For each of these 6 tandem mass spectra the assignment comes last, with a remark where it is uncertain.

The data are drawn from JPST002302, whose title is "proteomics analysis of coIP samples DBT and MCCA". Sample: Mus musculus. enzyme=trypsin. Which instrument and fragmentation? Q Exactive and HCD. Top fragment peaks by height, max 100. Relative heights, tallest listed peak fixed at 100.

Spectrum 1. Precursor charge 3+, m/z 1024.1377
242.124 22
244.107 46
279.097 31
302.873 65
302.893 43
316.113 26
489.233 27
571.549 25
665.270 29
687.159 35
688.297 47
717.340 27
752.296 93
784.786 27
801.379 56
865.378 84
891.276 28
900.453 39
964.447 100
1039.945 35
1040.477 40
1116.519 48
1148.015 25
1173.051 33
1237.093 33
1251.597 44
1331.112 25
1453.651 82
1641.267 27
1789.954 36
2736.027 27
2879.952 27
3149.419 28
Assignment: TLYDAELSQMQSHISDTSVVLSM[Oxidation]DNNR (tentative, 60%)
What each peak is: 316.11 -> internal DAE, 665.27 -> y5, 688.30 -> y6-CH4SO, 752.30 -> y6, 801.38 -> y7-CH4SO, 865.38 -> y7, 900.45 -> y8-CH4SO, 964.45 -> y8, 1251.60 -> y11, 1453.65 -> y13

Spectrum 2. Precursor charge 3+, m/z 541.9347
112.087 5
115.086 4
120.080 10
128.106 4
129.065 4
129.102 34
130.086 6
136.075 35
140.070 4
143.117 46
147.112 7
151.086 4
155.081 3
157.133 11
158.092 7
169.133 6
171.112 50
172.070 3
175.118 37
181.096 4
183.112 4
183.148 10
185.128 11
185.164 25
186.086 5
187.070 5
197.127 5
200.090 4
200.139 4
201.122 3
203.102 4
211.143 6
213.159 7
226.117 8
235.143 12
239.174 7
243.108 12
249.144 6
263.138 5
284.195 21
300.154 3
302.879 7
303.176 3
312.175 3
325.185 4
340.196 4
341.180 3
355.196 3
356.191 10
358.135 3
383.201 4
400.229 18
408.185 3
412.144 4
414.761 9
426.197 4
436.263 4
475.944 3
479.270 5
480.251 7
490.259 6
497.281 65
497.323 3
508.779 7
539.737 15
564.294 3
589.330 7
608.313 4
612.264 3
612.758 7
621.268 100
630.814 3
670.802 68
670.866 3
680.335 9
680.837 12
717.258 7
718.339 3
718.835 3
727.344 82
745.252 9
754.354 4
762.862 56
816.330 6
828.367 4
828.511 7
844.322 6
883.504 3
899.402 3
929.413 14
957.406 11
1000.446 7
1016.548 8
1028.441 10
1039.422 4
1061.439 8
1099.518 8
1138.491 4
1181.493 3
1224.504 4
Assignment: VALVYGQMNEPPGAR and a sodium ion in place of a proton (+21.982 Da), position not fixed by the fragments (good, 90%)
What each peak is: 112.09 -> Imm-R-NH3, 129.07 -> internal GA, 136.08 -> Imm-Y, 143.12 -> a2, 155.08 -> internal PG, 157.13 -> internal AL-CO, 158.09 -> y1-NH3, 171.11 -> b2, 175.12 -> y1, 185.13 -> internal AL, 185.16 -> internal LV-CO, 186.09 -> internal GQ, 213.16 -> internal LV, 226.12 -> internal PGA, 235.14 -> internal VY-CO, 249.14 -> y5++, 263.14 -> internal VY, 284.20 -> b3, 303.18 -> y3, 383.20 -> y4-NH3, 400.23 -> y4, 480.25 -> y5-NH3, 497.28 -> y5, 539.74 -> y10++, 612.26 -> y11-H2O++, 612.76 -> y11-NH3++, 621.27 -> y11++, 670.80 -> y12++, 718.34 -> y13-H2O++, 718.84 -> y13-NH3++, 727.34 -> y13++, 754.35 -> y14-NH3++, 762.86 -> y14++, 1061.44 -> y10-NH3, 1224.50 -> y11-NH3

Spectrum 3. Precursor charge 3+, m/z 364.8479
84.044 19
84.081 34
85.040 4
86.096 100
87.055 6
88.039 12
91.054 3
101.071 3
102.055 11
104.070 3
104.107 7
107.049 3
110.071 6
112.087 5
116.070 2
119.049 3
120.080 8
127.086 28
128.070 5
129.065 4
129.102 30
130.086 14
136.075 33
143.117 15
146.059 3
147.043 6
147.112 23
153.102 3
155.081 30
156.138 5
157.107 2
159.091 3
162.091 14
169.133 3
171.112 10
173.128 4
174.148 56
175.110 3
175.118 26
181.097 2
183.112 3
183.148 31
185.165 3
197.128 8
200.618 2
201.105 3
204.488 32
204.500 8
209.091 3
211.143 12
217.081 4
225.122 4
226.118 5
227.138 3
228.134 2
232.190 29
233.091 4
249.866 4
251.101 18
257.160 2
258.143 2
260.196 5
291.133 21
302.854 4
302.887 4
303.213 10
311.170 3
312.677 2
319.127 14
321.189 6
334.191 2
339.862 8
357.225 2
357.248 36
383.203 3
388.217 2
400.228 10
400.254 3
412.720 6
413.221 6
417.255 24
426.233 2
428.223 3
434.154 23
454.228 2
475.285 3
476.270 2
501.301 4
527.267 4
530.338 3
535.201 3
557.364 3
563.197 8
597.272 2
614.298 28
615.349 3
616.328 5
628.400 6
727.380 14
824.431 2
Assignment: [Delta:H(2)C(2)]-YEDEINKR (good, 90%)
What each peak is: 84.04 -> Imm-E-H2O, 84.08 -> Imm-K-NH3, 86.10 -> Imm-L/I, 87.06 -> Imm-N, 88.04 -> Imm-D, 102.06 -> Imm-E, 112.09 -> Imm-R-NH3, 136.08 -> Imm-Y, 157.11 -> y1-H2O, 162.09 -> a1, 175.12 -> y1, 200.62 -> y3-NH3++, 257.16 -> y4-NH3++, 291.13 -> a2, 303.21 -> y2, 319.13 -> b2, 321.19 -> y5-H2O++, 400.23 -> y3-NH3, 417.26 -> y3, 434.15 -> b3, 530.34 -> y4, 535.20 -> a4, 563.20 -> b4

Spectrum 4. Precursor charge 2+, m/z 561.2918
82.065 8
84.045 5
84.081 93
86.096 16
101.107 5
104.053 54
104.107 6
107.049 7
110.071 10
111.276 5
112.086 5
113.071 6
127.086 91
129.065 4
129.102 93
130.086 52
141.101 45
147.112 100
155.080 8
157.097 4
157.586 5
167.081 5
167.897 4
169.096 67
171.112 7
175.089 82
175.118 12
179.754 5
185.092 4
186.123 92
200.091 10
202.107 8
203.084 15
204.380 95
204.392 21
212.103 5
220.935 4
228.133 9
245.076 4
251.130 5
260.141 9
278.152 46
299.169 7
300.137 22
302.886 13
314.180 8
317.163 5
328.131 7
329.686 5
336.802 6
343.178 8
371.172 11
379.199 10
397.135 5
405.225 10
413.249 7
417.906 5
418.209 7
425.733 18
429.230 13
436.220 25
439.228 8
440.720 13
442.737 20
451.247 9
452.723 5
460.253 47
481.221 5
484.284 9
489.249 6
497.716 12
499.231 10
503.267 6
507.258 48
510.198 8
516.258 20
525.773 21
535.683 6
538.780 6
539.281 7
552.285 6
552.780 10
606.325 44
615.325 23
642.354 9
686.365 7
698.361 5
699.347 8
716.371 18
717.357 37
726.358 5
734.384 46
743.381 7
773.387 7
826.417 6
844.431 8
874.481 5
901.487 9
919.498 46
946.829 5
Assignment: AMK[Carbamidomethyl]QVAGTMK (good, 90%)
What each peak is: 84.05 -> Imm-Q-NH3, 84.08 -> Imm-K-NH3, 101.11 -> Imm-K, 104.05 -> Imm-M, 129.07 -> internal AG, 129.10 -> y1-H2O, 130.09 -> y1-NH3, 147.11 -> y1, 171.11 -> internal VA, 175.09 -> a2, 203.08 -> b2, 228.13 -> internal QV, 260.14 -> y2-H2O, 278.15 -> y2, 299.17 -> internal QVA, 314.18 -> internal K[Carbamidomethyl]Q, 317.16 -> internal MK[Carbamidomethyl], 371.17 -> b3-NH3, 379.20 -> y3, 413.25 -> internal K[Carbamidomethyl]QV, 418.21 -> y4-H2O, 436.22 -> y4, 451.25 -> y8-H2O++, 460.25 -> y8++, 484.28 -> internal K[Carbamidomethyl]QVA, 489.25 -> y5-H2O, 499.23 -> b4-NH3, 507.26 -> y5, 516.26 -> b4, 525.77 -> y9++, 552.29 -> precursor-H2O++, 552.78 -> precursor-NH3++, 606.33 -> y6, 615.33 -> b5, 686.37 -> b6, 716.37 -> y7-H2O, 717.36 -> y7-NH3, 726.36 -> b7-NH3, 734.38 -> y7, 743.38 -> b7, 826.42 -> b8-H2O, 844.43 -> b8, 901.49 -> y8-H2O, 919.50 -> y8

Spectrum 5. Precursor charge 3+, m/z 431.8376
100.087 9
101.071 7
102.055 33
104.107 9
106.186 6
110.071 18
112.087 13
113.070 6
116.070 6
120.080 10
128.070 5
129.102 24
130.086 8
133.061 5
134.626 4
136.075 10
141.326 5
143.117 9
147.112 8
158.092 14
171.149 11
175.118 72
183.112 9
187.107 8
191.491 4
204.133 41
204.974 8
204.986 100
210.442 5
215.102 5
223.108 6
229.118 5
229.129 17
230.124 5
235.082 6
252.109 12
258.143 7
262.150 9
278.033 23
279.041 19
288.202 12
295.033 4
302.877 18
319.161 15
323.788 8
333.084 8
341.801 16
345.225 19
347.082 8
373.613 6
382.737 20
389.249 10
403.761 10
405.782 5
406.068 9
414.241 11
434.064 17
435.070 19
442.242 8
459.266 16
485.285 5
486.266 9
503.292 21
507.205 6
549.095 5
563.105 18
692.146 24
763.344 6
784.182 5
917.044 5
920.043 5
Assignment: NHEEEVNTLR and an iron(III) ion in place of three protons (+52.911 Da), position not fixed by the fragments (good, 90%)
What each peak is: 102.06 -> Imm-E, 110.07 -> Imm-H, 112.09 -> Imm-R-NH3, 158.09 -> y1-NH3, 175.12 -> y1, 235.08 -> b2-NH3, 252.11 -> b2, 288.20 -> y2, 389.25 -> y3, 406.07 -> a3, 434.06 -> b3, 485.29 -> y4-H2O, 486.27 -> y4-NH3, 503.29 -> y4, 563.11 -> b4, 692.15 -> b5

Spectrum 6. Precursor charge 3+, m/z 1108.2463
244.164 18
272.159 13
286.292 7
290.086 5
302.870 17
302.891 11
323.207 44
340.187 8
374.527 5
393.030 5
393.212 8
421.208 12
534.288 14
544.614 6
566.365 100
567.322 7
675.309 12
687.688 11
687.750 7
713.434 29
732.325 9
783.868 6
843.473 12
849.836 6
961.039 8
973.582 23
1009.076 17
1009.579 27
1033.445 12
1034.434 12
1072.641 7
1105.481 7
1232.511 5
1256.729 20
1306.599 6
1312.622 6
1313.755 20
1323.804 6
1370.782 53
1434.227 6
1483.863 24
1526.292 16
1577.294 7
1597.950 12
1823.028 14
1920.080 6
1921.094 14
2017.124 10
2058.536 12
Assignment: TVAPSTC[Carbamidomethyl]SKP[Oxidation]TC[Carbamidomethyl]PPPELLGGPSVFIFPPKPK (speculative, 25%) or TVAP[Oxidation]STC[Carbamidomethyl]SKPTC[Carbamidomethyl]PPPELLGGPSVFIFPPKPK (speculative, 10%)
The doubt is over which residue is modified.
What each peak is (best match): 244.16 -> y2, 272.16 -> b3, 323.21 -> internal PPK, 340.19 -> internal PEL, 421.21 -> internal PPPE, 534.29 -> internal PPPEL, 566.37 -> y5, 713.43 -> y6, 973.58 -> y8, 1009.08 -> y19++, 1009.58 -> y19++ iso1, 1072.64 -> y9, 1256.73 -> y11, 1306.60 -> b12, 1313.76 -> y12, 1370.78 -> y13, 1434.23 -> y26++, 1483.86 -> y14, 1526.29 -> y28++, 1823.03 -> y17, 1920.08 -> y18, 2017.12 -> y19